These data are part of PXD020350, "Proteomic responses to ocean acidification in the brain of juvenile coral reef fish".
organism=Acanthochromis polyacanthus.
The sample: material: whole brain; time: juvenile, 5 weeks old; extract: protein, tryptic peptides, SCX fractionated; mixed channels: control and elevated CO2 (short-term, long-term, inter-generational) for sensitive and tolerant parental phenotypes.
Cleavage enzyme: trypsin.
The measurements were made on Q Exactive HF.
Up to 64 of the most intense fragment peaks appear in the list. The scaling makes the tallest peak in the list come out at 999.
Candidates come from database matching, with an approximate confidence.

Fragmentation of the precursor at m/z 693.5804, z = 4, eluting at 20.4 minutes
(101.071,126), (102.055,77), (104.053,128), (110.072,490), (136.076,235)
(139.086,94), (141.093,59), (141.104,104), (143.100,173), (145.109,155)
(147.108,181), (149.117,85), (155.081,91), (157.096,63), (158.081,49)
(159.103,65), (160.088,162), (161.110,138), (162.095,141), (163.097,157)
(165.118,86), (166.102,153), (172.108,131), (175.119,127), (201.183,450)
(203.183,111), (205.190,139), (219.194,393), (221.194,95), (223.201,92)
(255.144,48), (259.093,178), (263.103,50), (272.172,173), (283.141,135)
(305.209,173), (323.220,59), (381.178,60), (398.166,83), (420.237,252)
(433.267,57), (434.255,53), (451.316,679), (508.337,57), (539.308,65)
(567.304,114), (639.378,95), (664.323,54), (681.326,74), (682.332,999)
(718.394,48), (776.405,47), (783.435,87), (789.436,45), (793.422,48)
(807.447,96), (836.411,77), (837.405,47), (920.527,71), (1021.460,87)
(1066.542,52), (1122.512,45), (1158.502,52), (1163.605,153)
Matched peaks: y1+ +K[+304.2054] 451.316, y3+ +GM 639.378, y5+ +GS 783.435, y8+ +PAD 1066.542, y9+ +P 1163.605, b1+ +[+304.2054]-D 420.237, b2+ +F 567.304, b3+ +D 682.332, b5+ +PG 836.411, b3-H2O+ 664.323, a2+ 539.308, PGQ internal 283.141, PPAD internal 381.178, DPGQ internal 398.166, Q immonium 101.071, M immonium 104.053, H immonium 110.072, Y immonium 136.076, tag ion 305.209
Interpretation: [+304.2054]-DFDPGQDTYQHPPADGSGMK[+304.2054] (fairly high)
Modifications: an iTRAQ 8-plex tag on the N-terminus and an iTRAQ 8-plex tag on K20
Precursor mass error: -7.0 ppm
Bonds covered: 9 of 19
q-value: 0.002
Order taken from the database: P4-G5, Q6-H11, P13-D15, G16-S17, G18-M19